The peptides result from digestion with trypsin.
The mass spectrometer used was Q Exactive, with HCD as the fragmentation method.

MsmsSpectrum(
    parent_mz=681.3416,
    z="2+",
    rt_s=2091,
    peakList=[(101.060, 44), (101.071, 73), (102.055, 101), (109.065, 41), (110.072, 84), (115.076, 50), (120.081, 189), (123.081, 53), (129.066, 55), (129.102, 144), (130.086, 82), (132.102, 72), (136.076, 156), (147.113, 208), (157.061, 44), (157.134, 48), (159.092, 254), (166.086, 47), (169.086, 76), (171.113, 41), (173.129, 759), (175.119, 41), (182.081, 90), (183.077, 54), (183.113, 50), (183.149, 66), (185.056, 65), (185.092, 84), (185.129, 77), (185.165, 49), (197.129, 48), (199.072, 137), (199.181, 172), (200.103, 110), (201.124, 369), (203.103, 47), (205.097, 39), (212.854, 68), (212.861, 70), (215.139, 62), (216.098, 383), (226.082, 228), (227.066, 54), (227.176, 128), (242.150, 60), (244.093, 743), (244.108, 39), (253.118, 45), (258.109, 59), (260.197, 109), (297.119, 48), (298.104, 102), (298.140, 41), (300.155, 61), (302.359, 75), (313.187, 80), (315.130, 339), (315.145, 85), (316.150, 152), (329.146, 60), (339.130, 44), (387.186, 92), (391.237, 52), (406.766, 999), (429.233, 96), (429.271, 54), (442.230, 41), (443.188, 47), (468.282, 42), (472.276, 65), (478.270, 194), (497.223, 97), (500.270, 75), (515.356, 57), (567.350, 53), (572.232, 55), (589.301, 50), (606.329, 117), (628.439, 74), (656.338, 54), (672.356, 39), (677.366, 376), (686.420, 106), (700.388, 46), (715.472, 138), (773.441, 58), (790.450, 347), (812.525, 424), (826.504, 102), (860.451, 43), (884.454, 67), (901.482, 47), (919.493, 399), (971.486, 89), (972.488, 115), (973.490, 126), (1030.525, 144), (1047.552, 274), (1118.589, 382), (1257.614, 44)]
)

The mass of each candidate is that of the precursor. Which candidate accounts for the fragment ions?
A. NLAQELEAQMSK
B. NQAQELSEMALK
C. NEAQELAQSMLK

C, i.e. NEAQELAQSMLK.

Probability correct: 99%
Fragment matches:
- 101.071: immonium Q
- 102.055: immonium E
- 129.102: y1-H2O
- 130.086: y1-NH3
- 147.113: y1
- 216.098: a2
- 226.082: b2-H2O
- 227.066: b2-NH3
- 244.093: b2
- 260.197: y2
- 297.119: b3-H2O
- 298.104: b3-NH3
- 313.187: int LAQ
- 315.130: b3
- 329.146: int EAQ
- 391.237: y3
- 442.230: int AQEL
- 443.188: b4
- 478.270: y4
- 572.232: b5
- 589.301: y5-NH3
- 606.329: y5
- 677.366: y6
- 790.450: y7
- 901.482: y8-H2O
- 919.493: y8
- 1030.525: y9-NH3
- 1047.552: y9
- 1118.589: y10